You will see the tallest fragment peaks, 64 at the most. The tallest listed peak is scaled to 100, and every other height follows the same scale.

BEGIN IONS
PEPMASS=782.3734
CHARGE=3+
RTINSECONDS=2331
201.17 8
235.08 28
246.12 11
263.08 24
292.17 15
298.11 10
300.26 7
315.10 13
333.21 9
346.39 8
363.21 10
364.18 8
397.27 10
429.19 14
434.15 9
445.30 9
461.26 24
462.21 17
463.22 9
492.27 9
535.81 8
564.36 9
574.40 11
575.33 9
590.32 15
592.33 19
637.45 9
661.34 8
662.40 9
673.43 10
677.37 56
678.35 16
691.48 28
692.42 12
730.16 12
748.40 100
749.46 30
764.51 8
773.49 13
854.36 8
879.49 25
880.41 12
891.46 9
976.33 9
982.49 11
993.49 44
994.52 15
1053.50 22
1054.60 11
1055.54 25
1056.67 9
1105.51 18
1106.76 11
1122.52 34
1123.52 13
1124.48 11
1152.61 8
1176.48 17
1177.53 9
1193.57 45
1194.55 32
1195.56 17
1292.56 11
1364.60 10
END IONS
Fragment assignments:
- y2, 246.12
- y3, 333.21
- y4, 461.26
- y5, 590.32
- y6, 677.37
- y7, 748.40
- y8, 879.49
- y9, 993.49
- y10, 1122.52
- y11, 1193.57
- y12, 1292.56
- b2, 263.08
- b5, 592.33
- b6, 691.48
- b7, 854.36
- b8, 982.49
- b9, 1053.50
- b10, 1152.61
- y10-17, 1105.51
- y11-17, 1176.48
- b5-18, 574.40
- a2, 235.08
- a5, 564.36
- b6-18 or y13-18^2+, 673.43
- y6 isotope, 678.35
- b6 isotope, 692.42
- y7 isotope, 749.46
- y8 isotope, 880.41
- y9 isotope, 994.52
- b9 isotope, 1054.60
- y10 isotope, 1123.52
- y11-17 isotope, 1177.53
- y11 isotope, 1194.55
Sequence: YVESLVYQAVAENMASEQSAR (0.99)
PTMs: none | Formula: C100H157N27O36S | Monoisotopic mass: 2344.1005 Da | Error: -0.9 ppm | Cleavages seen: 16 of 20 | Measured neutral mass: 2344.098 Da | Residues whose order the peaks leave open: Y1-V2, E3-L5, A20-R21

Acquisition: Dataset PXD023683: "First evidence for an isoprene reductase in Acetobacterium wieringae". Experimental condition: organism: enrichment culture (Acetobacterium wieringae and Comamonas sp.); material: cells; medium: H2/bicarbonate minimal medium; treatment: no isoprene; time: 10 days. Proteins were proteolysed with trypsin. Instrument: Orbitrap Fusion Lumos, HCD. Low-resolution MS/MS; allow 0.5 m/z on fragment masses.